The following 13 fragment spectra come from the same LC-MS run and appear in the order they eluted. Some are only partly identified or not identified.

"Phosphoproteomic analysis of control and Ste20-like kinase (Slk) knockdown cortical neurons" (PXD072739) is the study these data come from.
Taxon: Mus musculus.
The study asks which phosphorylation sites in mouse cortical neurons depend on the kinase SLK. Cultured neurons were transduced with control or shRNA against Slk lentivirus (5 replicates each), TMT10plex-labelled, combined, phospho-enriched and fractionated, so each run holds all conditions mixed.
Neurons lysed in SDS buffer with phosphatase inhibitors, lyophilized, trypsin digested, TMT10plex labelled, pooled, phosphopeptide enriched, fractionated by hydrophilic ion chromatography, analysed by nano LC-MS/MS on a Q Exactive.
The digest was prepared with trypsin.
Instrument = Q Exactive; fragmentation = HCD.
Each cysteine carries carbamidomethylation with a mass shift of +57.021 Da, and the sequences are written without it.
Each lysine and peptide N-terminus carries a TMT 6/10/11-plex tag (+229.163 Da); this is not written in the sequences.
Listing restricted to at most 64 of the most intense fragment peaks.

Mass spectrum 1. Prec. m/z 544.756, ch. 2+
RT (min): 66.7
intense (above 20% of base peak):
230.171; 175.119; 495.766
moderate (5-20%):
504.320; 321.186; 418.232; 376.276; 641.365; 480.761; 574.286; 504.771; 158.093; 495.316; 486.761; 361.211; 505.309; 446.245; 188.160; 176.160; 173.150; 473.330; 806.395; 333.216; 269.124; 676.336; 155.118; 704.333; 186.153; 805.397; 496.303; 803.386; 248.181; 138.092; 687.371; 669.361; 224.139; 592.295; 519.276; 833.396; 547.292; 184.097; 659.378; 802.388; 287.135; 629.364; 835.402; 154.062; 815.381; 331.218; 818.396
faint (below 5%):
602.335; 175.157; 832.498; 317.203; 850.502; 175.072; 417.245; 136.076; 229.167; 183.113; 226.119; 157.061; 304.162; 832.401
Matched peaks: 175.119 y1 +R | 304.162 y2 +E | 417.245 y3 +I | 361.211 b1 +M | 418.232 b2 +G | 158.093 y1-NH3 | 287.135 y2-NH3 | 574.286 b4-H3PO4 | 687.371 b5-H3PO4 | 333.216 a1 | 495.766 p-H3PO4 2+ | 230.171 tag ion
What it could be:
1) MGS(+79.97)SIER - 0.60
2) MGSS(+79.97)LER - 0.25
3) MGS(+79.97)SLER - 0.10

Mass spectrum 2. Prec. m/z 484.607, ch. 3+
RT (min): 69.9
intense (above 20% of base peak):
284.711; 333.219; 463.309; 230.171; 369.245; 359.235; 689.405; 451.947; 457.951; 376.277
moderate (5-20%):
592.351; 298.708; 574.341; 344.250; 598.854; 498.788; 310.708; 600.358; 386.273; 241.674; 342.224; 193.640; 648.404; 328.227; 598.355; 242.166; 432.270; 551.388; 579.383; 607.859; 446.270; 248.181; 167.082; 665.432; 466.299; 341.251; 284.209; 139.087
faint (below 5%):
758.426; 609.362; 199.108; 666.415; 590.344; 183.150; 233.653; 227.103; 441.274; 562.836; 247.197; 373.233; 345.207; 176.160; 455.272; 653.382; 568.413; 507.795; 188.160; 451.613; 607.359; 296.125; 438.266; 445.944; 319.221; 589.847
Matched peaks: 376.277 y1 +K | 592.351 y3 +SE | 689.405 y4 +P | 345.207 y4 2+ | 386.273 b1 +R | 193.640 b1 2+ | 242.166 b2 2+ +P | 298.708 b3 2+ +I | 574.341 y3-H2O | 758.426 y5-H3PO4 | 466.299 b2-NH3 | 233.653 b2-NH3 2+ | 579.383 b3-NH3 | 665.432 b4-H3PO4 | 333.219 b4-H3PO4 2+ | 568.413 a3 | 451.947 p-H3PO4 3+ | 230.171 tag ion
What it could be:
1) RPIS(+79.97)PSEK - 0.50
2) RPIPS(+79.97)SEK - 0.15
3) RPIPS(+79.97)ESK - 0.05

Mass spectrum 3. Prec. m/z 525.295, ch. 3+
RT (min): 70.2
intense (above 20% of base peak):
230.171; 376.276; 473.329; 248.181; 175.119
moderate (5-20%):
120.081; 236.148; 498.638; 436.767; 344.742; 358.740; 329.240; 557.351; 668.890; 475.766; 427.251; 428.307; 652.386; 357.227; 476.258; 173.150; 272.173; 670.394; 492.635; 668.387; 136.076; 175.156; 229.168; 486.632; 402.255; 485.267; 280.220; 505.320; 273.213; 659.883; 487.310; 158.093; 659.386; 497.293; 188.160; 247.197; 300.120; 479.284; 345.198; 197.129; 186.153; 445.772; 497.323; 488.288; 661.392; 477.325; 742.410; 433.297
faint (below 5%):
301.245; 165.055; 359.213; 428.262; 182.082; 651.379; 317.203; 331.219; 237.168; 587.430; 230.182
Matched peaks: 376.276 y1 +K | 473.329 y2 +P | 237.168 y2 2+ | 587.430 b1 +K | 358.740 b2 2+ +E | 402.255 b3 2+ +S | 436.767 b4-H3PO4 2+ | 492.635 p-H3PO4 3+ | 230.171 tag ion
What it could be:
1) KESS(+79.97)MPK - 0.85
2) KES(+79.97)SMPK - 0.10

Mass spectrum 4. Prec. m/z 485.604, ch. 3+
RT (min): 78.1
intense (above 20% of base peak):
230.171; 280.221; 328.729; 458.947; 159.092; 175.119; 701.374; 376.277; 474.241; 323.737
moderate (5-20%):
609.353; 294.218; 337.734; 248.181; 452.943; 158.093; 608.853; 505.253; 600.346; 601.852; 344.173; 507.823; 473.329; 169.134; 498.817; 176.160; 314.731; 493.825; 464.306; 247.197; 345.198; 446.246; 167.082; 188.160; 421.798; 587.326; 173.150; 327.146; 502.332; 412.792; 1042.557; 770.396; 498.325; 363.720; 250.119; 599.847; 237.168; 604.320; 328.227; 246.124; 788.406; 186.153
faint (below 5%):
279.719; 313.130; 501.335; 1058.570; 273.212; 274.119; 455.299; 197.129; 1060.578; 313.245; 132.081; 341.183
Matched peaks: 175.119 y1 +R | 505.253 y4 +GSW | 604.320 y5 +V | 701.374 y6 +P | 294.218 b1 2+ +K | 158.093 y1-NH3 | 344.173 y2-NH3 | 770.396 y7-H3PO4 | 328.729 b2-H3PO4 2+ | 455.299 b5-H3PO4 2+ | 498.817 b6-H3PO4 2+ | 452.943 p-H3PO4 3+ | 341.183 PVGS internal | 159.092 imm. W | 230.171 tag ion
What it could be:
1) KS(+79.97)PVGSWR - 0.99

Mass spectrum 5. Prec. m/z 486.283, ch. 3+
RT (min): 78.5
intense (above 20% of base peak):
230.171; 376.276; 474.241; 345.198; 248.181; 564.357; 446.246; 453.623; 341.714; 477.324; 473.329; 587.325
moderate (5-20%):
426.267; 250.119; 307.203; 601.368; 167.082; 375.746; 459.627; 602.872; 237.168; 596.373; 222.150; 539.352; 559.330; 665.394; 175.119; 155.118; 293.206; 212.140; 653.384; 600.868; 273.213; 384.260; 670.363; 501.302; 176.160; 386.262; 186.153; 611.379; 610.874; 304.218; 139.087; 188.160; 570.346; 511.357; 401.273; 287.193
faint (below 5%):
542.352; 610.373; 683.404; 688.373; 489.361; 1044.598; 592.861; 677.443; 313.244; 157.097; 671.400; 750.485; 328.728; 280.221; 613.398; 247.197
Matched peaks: 376.276 y1 +K | 477.324 y2 +T | 564.357 y3 +S | 677.443 y4 +L | 287.193 b1 +G | 222.150 b2 2+ +R | 613.398 b4 +LG | 307.203 b4 2+ | 426.267 b2-NH3 | 539.352 b3-NH3 | 596.373 b4-NH3 | 341.714 b5-H3PO4 2+ | 453.623 p-H3PO4 3+ | 230.171 tag ion
What it could be:
1) GRLGS(+79.97)LSTK - 0.95

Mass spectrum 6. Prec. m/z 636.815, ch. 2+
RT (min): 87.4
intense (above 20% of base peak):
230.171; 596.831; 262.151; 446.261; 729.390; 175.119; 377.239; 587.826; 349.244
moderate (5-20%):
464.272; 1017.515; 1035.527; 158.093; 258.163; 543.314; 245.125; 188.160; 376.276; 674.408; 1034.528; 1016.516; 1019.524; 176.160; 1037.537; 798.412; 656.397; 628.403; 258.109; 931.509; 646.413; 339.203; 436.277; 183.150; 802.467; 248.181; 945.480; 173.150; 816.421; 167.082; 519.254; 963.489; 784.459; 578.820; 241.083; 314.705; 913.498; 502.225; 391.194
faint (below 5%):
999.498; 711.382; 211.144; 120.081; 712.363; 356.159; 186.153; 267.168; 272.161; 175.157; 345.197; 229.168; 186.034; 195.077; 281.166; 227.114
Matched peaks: 175.119 y1 +R | 262.151 y2 +S | 391.194 y3 +E | 519.254 y4 +Q | 729.390 y6 +PI | 377.239 b1 +F | 158.093 y1-NH3 | 245.125 y2-NH3 | 502.225 y4-NH3 | 711.382 y6-H2O | 712.363 y6-NH3 | 798.412 y7-H3PO4 | 446.261 b2-H3PO4 | 543.314 b3-H3PO4 | 656.397 b4-H3PO4 | 784.459 b5-H3PO4 | 913.498 b6-H3PO4 | 349.244 a1 | 587.826 p-H3PO4 2+ | 183.150 PI-CO internal | 211.144 PI internal | 258.109 QE internal | 339.203 PIQ internal | 120.081 imm. F | 230.171 tag ion
What it could be:
1) FS(+79.97)PIQESR - 0.99

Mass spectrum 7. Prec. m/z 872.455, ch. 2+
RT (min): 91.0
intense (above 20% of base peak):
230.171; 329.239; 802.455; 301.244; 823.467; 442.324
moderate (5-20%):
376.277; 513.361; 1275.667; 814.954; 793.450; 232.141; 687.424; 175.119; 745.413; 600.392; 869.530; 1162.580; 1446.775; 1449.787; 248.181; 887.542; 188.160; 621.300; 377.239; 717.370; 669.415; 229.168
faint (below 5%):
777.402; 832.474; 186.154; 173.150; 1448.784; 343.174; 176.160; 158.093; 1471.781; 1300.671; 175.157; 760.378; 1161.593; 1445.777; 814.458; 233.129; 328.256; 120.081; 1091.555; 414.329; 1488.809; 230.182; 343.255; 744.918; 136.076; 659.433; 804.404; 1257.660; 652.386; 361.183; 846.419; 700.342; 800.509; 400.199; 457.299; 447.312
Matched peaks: 175.119 y1 +R | 232.141 y2 +G | 361.183 y3 +E | 777.402 y6 +PYR | 329.239 b1 +V | 442.324 b2 +L | 513.361 b3 +A | 600.392 b4 +S | 687.424 b5 +S | 800.509 b6 +L | 158.093 y1-NH3 | 343.174 y3-H2O | 760.378 y6-NH3 | 846.419 y7-H3PO4 | 669.415 b5-H2O | 869.530 b7-H3PO4 | 301.244 a1 | 414.329 a2 | 659.433 a5 | 823.467 p-H3PO4 2+ | 136.076 imm. Y | 230.171 tag ion
What it could be:
1) VLASSLS(+79.97)PYREGR - 0.99

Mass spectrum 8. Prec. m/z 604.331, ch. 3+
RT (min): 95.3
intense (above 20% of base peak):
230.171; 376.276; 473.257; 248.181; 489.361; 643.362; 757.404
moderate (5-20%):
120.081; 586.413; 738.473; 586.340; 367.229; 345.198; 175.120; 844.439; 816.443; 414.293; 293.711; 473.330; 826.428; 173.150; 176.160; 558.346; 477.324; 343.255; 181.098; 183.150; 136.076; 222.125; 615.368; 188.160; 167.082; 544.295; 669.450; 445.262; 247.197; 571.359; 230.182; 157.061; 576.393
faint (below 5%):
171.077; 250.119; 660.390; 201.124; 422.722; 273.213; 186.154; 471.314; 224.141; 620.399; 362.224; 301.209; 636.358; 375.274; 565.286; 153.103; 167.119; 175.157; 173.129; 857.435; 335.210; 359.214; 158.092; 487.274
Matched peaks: 376.276 y1 +K | 489.361 y2 +L | 586.413 y3 +P | 293.711 y3 2+ | 345.198 b1 +D | 473.257 b2 +Q | 586.340 b3 +L | 643.362 b4 +G | 757.404 b5 +N | 844.439 b6 +S | 669.450 y4-H3PO4 | 826.428 b6-H2O | 445.262 a2 | 558.346 a3 | 615.368 a4 | 816.443 a6 | 230.171 tag ion
What it could be:
1) DQLGNSIST(+79.97)PLK - 0.85
2) DQLGNSIS(+79.97)TPLK - 0.15

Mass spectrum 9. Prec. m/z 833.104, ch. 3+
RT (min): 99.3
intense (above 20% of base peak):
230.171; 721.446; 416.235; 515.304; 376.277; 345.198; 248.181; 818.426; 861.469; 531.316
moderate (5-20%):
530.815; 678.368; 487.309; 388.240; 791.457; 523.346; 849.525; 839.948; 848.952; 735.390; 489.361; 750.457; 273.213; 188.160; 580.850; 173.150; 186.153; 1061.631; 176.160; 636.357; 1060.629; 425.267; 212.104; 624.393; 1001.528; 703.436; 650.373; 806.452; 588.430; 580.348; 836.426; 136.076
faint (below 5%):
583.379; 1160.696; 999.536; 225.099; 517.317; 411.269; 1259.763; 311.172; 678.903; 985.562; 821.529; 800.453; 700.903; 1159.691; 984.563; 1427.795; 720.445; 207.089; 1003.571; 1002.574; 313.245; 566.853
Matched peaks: 376.277 y1 +K | 523.346 y2 +F | 624.393 y3 +T | 721.446 y4 +P | 999.536 y6 +YD | 678.903 y7 2+ +K | 791.457 y9 2+ +PQ | 345.198 b1 +D | 416.235 b2 +A | 515.304 b3 +V | 678.368 b4 +Y | 735.390 b5 +G | 703.436 y4-H2O | 818.426 b6-H3PO4 | 700.903 b9-H3PO4 2+ | 839.948 b11-H3PO4 2+ | 388.240 a2 | 487.309 a3 | 650.373 a4 | 800.453 p-H3PO4 3+ | 583.379 PQK internal | 636.357 KYD internal | 861.469 PQKYD internal | 136.076 imm. Y | 230.171 tag ion
What it could be:
1) DAVYGT(+79.97)PQKYDPTFK - 0.99

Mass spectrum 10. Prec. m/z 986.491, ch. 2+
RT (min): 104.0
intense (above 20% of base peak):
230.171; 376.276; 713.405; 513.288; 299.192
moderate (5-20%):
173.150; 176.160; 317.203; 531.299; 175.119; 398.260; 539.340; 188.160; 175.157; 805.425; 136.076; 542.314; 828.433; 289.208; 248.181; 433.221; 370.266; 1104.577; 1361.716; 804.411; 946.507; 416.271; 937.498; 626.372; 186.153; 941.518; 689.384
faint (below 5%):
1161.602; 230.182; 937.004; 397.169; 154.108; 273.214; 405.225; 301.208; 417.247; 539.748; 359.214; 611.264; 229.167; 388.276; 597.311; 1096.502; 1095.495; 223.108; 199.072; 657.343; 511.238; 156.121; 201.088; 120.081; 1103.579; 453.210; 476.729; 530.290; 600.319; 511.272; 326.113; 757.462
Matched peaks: 376.276 y1 +K | 539.340 y2 +Y | 626.372 y3 +S | 713.405 y4 +S | 828.433 y5 +D | 941.518 y6 +L | 1104.577 y7 +Y | 1361.716 y10 +SGI | 397.169 b1 +S(+79.97) | 611.264 b3 +VD | 398.260 b2-H3PO4 | 513.288 b3-H3PO4 | 600.319 b4-H3PO4 | 657.343 b5-H3PO4 | 1161.602 b9-H3PO4 | 937.498 p-H3PO4 2+ | 136.076 imm. Y | 230.171 tag ion
What it could be:
1) S(+79.97)VDSGIYLDSSYK - 0.95

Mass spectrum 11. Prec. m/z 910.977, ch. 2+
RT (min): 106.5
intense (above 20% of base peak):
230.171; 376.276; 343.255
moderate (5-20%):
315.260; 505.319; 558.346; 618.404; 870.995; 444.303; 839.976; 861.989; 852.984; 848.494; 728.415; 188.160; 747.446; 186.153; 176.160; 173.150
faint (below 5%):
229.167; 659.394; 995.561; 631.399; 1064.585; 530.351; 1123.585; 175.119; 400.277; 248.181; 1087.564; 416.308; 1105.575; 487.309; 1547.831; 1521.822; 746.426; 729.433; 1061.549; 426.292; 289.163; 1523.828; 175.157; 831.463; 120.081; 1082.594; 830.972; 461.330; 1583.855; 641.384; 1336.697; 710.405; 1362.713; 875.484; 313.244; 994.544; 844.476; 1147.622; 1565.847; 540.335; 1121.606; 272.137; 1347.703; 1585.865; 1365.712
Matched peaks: 376.276 y1 +K | 505.319 y2 +E | 618.404 y3 +I | 747.446 y4 +E | 848.494 y5 +T | 995.561 y6 +F | 343.255 b1 +L | 444.303 b2 +T | 558.346 b3 +N | 659.394 b4 +T | 487.309 y2-H2O | 729.433 y4-H2O | 831.463 y5-NH3 | 1064.585 y7-H3PO4 | 426.292 b2-H2O | 540.335 b3-H2O | 641.384 b4-H2O | 728.415 b5-H3PO4 | 875.484 b6-H3PO4 | 1105.575 b8-H3PO4 | 1347.703 b10-H3PO4 | 315.260 a1 | 416.308 a2 | 530.351 a3 | 631.399 a4 | 861.989 p-H3PO4 2+ | 120.081 imm. F | 230.171 tag ion
What it could be:
1) LTNTS(+79.97)FTEIEK - 0.95
2) LTNT(+79.97)SFTEIEK - 0.05

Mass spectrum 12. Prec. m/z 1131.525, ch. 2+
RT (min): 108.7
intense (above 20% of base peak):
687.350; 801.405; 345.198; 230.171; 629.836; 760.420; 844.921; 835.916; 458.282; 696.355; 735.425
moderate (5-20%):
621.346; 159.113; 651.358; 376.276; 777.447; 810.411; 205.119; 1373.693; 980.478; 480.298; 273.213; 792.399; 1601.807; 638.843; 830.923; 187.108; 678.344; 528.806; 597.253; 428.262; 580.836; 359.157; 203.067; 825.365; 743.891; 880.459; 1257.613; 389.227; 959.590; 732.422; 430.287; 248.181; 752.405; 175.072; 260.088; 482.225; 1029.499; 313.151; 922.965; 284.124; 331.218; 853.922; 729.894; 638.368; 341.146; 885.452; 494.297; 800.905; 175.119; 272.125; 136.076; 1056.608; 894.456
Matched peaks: 205.119 y2 +SV | 345.198 b1 +D | 458.282 b2 +L | 621.346 b3 +Y | 777.447 b4 +R | 187.108 y2-H2O | 359.157 y4-H2O | 760.420 b4-NH3 | 1056.608 b7-H3PO4 | 629.836 b9-H3PO4 2+ | 1373.693 b10-H3PO4 | 687.350 b10-H3PO4 2+ | 743.891 b11-H3PO4 2+ | 1601.807 b12-H3PO4 | 801.405 b12-H3PO4 2+ | 844.921 b13-H3PO4 2+ | 894.456 b14-H3PO4 2+ | 922.965 b15-H3PO4 2+ | 980.478 b16-H3PO4 2+ | 430.287 a2 | 175.072 SD-CO internal | 203.067 SD internal | 260.088 GDS internal | 272.125 VGD internal | 136.076 imm. Y | 230.171 tag ion
What it could be:
1) DLYRPLS(+79.97)SDDLDSVGDSV - 0.95
2) DLYRPLSS(+79.97)DDLDSVGDSV - 0.05

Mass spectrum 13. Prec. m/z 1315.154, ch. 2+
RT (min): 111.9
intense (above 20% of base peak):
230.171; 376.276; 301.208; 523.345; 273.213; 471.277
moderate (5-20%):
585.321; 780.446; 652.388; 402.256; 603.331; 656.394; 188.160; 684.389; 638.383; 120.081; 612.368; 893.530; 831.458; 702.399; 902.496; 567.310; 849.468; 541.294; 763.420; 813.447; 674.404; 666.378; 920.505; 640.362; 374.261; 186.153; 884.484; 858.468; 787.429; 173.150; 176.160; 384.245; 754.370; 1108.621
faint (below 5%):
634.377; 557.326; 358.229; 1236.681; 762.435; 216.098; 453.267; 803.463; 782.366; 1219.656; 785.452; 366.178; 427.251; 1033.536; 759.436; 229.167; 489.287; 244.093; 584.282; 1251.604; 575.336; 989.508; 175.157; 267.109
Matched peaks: 376.276 y1 +K | 523.345 y2 +F | 652.388 y3 +E | 780.446 y4 +Q | 893.530 y5 +I | 1108.621 y7 +SQ | 1236.681 y8 +Q | 301.208 b1 +A | 402.256 b2 +T | 782.366 b5 +S(+79.97)NV | 634.377 y3-H2O | 762.435 y4-H2O | 763.420 y4-NH3 | 1219.656 y8-NH3 | 384.245 b2-H2O | 471.277 b3-H3PO4 | 585.321 b4-H3PO4 | 684.389 b5-H3PO4 | 831.458 b6-H3PO4 | 902.496 b7-H3PO4 | 1033.536 b8-H3PO4 | 273.213 a1 | 374.261 a2 | 754.370 a5 | 216.098 QS internal | 244.093 DQ internal | 120.081 imm. F | 230.171 tag ion
What it could be:
1) ATS(+79.97)NVFAMFDQSQIQEFK - 0.85